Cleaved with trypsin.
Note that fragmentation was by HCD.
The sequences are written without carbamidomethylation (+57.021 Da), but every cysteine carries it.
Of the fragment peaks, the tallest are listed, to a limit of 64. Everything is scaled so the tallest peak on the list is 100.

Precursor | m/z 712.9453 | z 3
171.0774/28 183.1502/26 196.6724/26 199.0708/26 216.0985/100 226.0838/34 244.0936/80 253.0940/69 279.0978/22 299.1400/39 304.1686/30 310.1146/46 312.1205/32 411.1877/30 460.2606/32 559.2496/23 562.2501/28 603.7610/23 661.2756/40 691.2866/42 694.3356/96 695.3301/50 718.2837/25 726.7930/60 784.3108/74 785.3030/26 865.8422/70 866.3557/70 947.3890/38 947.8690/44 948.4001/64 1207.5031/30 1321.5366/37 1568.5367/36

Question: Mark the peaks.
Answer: 216.10 is a2+ | 226.08 is b2-H2O+ | 244.09 is b2+ | 279.10 is internal YD | 562.25 is y4+ | 603.76 is y9++ | 661.28 is y10++ | 691.29 is y5+ | 718.28 is y11-NH3++ | 726.79 is y11++ | 784.31 is y12++ | 865.84 is y13++ | 1321.54 is y10+

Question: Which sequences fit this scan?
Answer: {"NEYYDMDEEEKEEEER": "firm, 99%"}

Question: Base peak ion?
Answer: Assignment for m/z 216.0985: a2+, i.e. the first 2 residues (NE), charge 1+, minus CO.

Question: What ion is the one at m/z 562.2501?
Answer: What appears at m/z 562.2501 is y4+, namely the last 4 residues (EEER), charge 1+.

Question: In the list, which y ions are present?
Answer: y4, y5, y9, y10, y11, y12 and y13.